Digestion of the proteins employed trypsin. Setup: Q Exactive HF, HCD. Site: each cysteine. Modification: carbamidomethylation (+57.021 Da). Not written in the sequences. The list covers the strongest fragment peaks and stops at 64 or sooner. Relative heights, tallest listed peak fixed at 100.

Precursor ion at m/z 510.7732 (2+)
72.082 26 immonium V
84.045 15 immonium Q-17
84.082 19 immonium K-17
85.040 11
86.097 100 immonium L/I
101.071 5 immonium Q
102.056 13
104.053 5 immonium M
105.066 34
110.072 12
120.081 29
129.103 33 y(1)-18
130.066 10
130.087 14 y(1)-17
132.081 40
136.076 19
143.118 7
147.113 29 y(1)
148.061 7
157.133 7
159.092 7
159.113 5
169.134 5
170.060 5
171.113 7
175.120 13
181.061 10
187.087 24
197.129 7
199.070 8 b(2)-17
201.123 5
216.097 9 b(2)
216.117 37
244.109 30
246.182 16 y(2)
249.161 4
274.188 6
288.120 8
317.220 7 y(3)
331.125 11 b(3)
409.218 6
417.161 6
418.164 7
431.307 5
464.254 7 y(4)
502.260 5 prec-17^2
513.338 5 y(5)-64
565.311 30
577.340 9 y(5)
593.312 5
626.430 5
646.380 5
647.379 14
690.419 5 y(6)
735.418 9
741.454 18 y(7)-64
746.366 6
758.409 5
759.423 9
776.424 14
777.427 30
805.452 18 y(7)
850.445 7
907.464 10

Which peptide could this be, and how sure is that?
SQDLLM[Oxidation]AVK - 0.90
Probably mixed in: LGDGLGVAYR/2 at m/z 510.78, with b(2) 171.113, y(1) 175.120, y(3) 409.218, y(5) 565.311, y(7) 735.418, y(8) 850.445, y(9) 907.464